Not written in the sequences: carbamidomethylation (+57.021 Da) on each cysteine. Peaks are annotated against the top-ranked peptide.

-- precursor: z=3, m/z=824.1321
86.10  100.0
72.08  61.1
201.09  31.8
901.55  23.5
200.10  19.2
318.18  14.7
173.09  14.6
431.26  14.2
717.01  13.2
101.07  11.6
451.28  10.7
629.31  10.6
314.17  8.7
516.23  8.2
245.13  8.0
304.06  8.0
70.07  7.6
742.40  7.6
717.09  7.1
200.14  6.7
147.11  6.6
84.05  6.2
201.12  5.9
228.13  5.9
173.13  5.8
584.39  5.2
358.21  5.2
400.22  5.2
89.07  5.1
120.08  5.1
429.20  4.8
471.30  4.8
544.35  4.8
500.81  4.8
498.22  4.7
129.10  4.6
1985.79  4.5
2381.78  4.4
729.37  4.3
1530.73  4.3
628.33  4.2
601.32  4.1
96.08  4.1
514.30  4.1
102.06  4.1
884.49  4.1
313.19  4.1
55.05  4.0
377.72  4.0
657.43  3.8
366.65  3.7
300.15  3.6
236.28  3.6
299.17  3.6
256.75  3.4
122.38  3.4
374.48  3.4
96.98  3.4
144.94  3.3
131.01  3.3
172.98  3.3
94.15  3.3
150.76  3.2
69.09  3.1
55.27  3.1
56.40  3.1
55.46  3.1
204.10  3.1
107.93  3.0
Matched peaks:
147.11 y(1)
318.18 y(3)
431.26 y(4)
544.35 y(5)
657.43 y(6)
901.55 y(8)
451.28 y(8)(2+)
500.81 y(9)(2+)
201.09 b(2)
314.17 b(3)
429.20 b(4)
516.23 b(5)
629.31 b(6)
742.40 b(7)
129.10 y(1)-H2O
498.22 b(5)-H2O
173.09 a(2)
601.32 a(6)
173.13 internal SL-CO
200.10 internal AQ
200.14 internal QV-CO
201.12 internal SL
228.13 internal QV
245.13 internal PF
299.17 internal AQV
313.19 internal LAQ
358.21 internal PFL
400.22 internal SLAQ
471.30 internal PFLI
70.07 immonium P
72.08 immonium V
84.05 immonium E-H2O
86.10 immonium L/I
101.07 immonium Q
102.06 immonium E
120.08 immonium F
Peptide candidates:
- AELDSLLSIESLAQVPFLILGNK (confident, 99%)
PTMs: none; Formula: C113H188N26O35; Calculated monoisotopic mass: 2469.3730 Da; Intensity explained: 76%; Species: Cryptococcus neoformans; Precursor neutral mass: 2469.374 Da; Order taken from the database: A1-E2, S8-Q14, P16-F17, G21-N22

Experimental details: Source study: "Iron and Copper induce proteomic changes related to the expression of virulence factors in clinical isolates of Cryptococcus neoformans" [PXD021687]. The sample was taken from Cryptococcus neoformans VNI. Sample conditions: strain: clinical isolate 2807 (VNI); material: cytoplasmic protein extract of yeast cells; medium: minimal medium. Peptides were produced with trypsin as the protease. What were the spectra measured on? Q Exactive HF.